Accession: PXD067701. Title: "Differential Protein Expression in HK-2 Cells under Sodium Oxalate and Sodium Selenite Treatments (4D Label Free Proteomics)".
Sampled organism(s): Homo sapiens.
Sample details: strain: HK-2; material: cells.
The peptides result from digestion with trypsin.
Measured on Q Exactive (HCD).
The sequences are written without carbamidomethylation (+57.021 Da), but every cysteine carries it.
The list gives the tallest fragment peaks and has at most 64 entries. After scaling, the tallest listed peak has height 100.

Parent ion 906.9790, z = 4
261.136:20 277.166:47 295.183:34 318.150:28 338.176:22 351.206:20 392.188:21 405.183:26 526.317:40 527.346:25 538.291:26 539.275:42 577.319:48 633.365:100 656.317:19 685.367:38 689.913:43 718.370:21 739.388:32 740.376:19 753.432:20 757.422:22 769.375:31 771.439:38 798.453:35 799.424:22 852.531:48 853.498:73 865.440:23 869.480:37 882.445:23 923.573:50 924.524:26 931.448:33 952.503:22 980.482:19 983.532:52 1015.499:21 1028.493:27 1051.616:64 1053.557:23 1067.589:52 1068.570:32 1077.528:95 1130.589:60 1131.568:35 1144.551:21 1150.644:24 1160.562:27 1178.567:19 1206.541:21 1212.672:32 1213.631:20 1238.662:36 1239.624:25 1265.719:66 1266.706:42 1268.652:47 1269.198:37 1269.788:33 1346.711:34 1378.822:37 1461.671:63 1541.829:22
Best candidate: VVSLKPEVAQVDLYILGQADHFIGNCVSSFTAF, 0.90
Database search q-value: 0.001; From protein: GDP-fucose protein O-fucosyltransferase 1 (POFUT1, Q9H488); Protein positions: 329-361; Protein's organism: Homo sapiens; Neutral mass: 3623.887 Da; Termini: one end was not made by the enzyme
Peak identities:
338.176 y3
852.531 b8
923.573 b9
1051.616 b10
526.317 b10++
1265.719 b12
633.365 b12++
1378.822 b13
689.913 b13++
771.439 b14++
740.376 y7-H2O
392.188 internal DLY